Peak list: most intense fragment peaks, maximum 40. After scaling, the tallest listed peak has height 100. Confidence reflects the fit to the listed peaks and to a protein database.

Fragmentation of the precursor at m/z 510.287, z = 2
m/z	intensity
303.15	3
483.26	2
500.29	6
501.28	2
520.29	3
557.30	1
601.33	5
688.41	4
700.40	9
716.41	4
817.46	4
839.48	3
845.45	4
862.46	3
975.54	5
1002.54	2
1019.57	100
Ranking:
* YRVTPVER	99%
Share of listed intensity explained: 93% | Source protein: Uncharacterized protein (D1632_10245, A0A3M7LCL7) | Position in protein: 51-58 | Taxon: Chryseobacterium nematophagum | Stretches of unproven order: Y1-R2, P5-V6
Ion assignments: 1019.57 p | 700.40 y6 | 500.29 y4 | 601.33 y5 | 845.45 b7 | 817.46 a7 | 716.41 b6 | 688.41 a6 | 839.48 y7-NH3 | 303.15 b2-NH3 | 520.29 b4 | 501.28 p-H2O 2+ | 483.26 y4-NH3

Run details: Source organism: Chryseobacterium nematophagum. Enzyme: trypsin. The spectra were recorded on timsTOF HT.